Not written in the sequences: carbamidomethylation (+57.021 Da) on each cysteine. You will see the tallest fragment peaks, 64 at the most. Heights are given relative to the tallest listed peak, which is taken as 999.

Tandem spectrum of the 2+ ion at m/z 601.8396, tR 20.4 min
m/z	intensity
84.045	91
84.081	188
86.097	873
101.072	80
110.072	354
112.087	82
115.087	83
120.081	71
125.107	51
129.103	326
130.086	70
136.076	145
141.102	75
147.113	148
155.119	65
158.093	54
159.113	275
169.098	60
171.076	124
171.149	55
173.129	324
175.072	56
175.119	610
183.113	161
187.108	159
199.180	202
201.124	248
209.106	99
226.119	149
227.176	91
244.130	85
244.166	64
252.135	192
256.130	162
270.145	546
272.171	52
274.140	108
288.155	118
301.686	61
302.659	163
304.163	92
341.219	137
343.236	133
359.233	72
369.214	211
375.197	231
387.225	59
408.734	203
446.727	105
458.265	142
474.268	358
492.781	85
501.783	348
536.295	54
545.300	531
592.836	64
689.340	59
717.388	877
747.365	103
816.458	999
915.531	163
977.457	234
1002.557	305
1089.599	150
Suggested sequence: LSSVVDKVAER - 99%
Theoretical neutral mass: 1201.6667 Da
Error: -1.7 ppm
Explained intensity: 72%
Backbone bonds with an ion: 10 of 10
Precursor neutral mass: 1201.665 Da
Order not fixed by the main ion series: none
Fragment matches:
| m/z | ion |
|---|---|
| 816.458 | y7 |
| 717.388 | y6 |
| 86.097 | immonium L/I |
| 175.119 | y1 |
| 270.145 | b3-H2O |
| 545.300 | y10++ |
| 474.268 | y4 |
| 501.783 | y9++ |
| 173.129 | a2 |
| 1002.557 | y9 |
| 159.113 | internal-SV-CO |
| 201.124 | b2 |
| 375.197 | y3 |
| 369.214 | b4-H2O |
| 408.734 | y7++ |
| 84.081 | immonium K-NH3 |
| 915.531 | y8 |
| 256.130 | internal-SSV-H2O |
| 183.113 | b2-H2O |
| 187.108 | internal-SV |
| 1089.599 | y10 |
| 458.265 | y8++ |
| 288.155 | b3 |
| 274.140 | internal-SSV |
| 304.163 | y2 |
| 84.045 | immonium E-H2O |
| 244.130 | internal-DK |
| 492.781 | y9-H2O++ |
| 112.087 | immonium R-NH3 |
| 592.836 | precursor-H2O++ |
| 301.686 | y5++ |
| 169.098 | internal-SV-H2O |
| 387.225 | b4 |
| 175.072 | internal-SS |
| 536.295 | y10-H2O++ |
| 158.093 | y1-NH3 |

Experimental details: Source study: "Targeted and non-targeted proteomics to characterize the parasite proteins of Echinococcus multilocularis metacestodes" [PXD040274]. The sample material stems from Echinococcus multilocularis. The sample: material: metacestode vesicle tissue; method: nanoLC C18, Q Exactive, data-dependent label-free. Peptides were generated by digestion with trypsin. Fragmentation mode: HCD.